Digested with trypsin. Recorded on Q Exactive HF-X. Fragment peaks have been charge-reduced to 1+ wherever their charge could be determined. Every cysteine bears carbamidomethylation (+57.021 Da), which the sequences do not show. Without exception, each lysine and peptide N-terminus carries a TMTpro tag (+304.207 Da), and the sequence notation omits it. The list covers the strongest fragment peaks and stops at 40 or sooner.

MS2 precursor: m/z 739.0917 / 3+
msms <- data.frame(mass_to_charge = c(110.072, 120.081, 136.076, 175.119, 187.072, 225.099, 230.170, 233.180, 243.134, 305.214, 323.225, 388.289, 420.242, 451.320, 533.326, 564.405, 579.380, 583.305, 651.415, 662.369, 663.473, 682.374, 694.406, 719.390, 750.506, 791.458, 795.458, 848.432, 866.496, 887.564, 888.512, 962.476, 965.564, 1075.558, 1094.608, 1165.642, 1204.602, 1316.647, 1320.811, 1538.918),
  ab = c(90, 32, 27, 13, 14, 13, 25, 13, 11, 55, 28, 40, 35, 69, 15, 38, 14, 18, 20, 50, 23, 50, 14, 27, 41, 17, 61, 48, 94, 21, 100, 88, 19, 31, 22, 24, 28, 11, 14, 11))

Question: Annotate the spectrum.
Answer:
  451.320 y1
  564.405 y2
  663.473 y3
  750.506 y4
  887.564 y5
  420.242 b1
  583.305 b2
  682.374 b3
  795.458 b4
  866.496 b5
  965.564 b6
  1094.608 b7
  1165.642 b8
  225.099 int(HS)
  110.072 imm H
  136.076 imm Y
  305.214 tag ion

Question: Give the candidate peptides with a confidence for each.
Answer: DYVLAVEAYHSVIK
Confidence: near certain

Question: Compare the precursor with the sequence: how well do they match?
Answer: The error is -0.6 ppm relative to the theoretical m/z of 739.0921.

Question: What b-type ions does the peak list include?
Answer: b1, b2, b3, b4, b5, b6, b7 and b8.

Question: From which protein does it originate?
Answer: Trafficking protein particle complex subunit 12 (TRAPPC12, Q8WVT3), residues 560 to 573.